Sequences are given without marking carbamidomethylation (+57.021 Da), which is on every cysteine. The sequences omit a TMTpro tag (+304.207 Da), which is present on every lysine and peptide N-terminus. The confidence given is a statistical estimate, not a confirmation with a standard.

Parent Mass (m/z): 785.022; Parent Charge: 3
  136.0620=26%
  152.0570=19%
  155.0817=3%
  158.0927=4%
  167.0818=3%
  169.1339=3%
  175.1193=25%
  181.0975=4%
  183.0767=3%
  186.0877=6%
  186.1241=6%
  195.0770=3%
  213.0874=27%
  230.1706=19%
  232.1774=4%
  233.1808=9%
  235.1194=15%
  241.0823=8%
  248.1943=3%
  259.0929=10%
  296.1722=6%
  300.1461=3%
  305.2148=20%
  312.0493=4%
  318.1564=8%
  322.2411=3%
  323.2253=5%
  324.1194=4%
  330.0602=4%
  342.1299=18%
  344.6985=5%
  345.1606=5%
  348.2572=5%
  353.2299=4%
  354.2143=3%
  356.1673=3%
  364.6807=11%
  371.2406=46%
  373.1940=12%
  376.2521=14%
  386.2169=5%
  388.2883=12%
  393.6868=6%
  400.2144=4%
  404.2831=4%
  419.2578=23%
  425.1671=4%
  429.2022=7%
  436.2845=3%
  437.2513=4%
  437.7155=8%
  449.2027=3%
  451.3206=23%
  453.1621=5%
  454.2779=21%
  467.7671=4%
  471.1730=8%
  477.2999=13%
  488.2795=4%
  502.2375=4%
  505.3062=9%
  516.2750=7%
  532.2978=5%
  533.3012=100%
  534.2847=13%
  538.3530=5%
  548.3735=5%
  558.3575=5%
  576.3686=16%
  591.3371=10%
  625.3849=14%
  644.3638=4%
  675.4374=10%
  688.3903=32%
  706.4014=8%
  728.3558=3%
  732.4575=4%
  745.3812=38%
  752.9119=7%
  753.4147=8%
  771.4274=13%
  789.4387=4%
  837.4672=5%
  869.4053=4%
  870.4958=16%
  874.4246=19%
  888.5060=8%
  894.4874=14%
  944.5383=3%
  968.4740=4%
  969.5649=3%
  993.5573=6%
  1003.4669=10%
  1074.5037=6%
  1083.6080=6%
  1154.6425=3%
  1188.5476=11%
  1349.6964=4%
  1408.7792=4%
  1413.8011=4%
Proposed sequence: NNPDEEANVVT[Phospho]PHT[Phospho]PVR
P(correct): 0.99
Molecular formula: C87[13C]7H152N26[15N]2O38P2
Calculated mass: 2352.0473 Da
Intensity explained: 52%
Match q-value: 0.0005
Species: Mus musculus
Order not fixed by the main ion series: P3-D4, V9-T11, H13-T14, P15-V16
Peak labels:
| m/z | ion |
|---|---|
| 158.0927 | y1-NH3 |
| 175.1193 | y1 |
| 186.0877 | internal-AN |
| 186.1241 | y3++ |
| 213.0874 | internal-PD |
| 235.1194 | internal-PH |
| 241.0823 | internal-EE-H2O |
| 259.0929 | internal-EE |
| 296.1722 | y5-H3PO4++ |
| 305.2148 | intact tag |
| 324.1194 | internal-PDE-H2O |
| 342.1299 | internal-PDE |
| 344.6985 | y6-H3PO4++ |
| 345.1606 | y5++ |
| 353.2299 | y3-H2O |
| 354.2143 | y3-NH3 |
| 371.2406 | y3 |
| 393.6868 | y6++ |
| 419.2578 | b1 |
| 454.2779 | y4-H3PO4 |
| 471.1730 | internal-PDEE |
| 505.3062 | a2 |
| 516.2750 | b2-NH3 |
| 533.3012 | b2 |
| 591.3371 | y5-H3PO4 |
| 688.3903 | y6-H3PO4 |
| 728.3558 | b4-NH3 |
| 745.3812 | b4 |
| 869.4053 | y7-H3PO4 |
| 874.4246 | b5 |
| 968.4740 | y8-H3PO4 |
| 1003.4669 | b6 |
| 1074.5037 | b7 |
| 1188.5476 | b8 |

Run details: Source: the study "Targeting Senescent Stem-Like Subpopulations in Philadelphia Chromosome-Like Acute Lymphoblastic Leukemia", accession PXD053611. organism=Mus musculus. The sample: run type: fraction series; material: leukemia cells from xenograft; health: CRLF2-rearranged Ph-like B-cell acute lymphoblastic leukemia; treatment: ruxolitinib in vivo; extract: TiO2 phosphopeptide enrichment; mixed channels: ruxolitinib 0, 3, 7, 28, 56 days in two xenograft models; fraction: 4. Digestion was done with trypsin. Mass spectrometer: Q Exactive HF. Fragmentation method: HCD.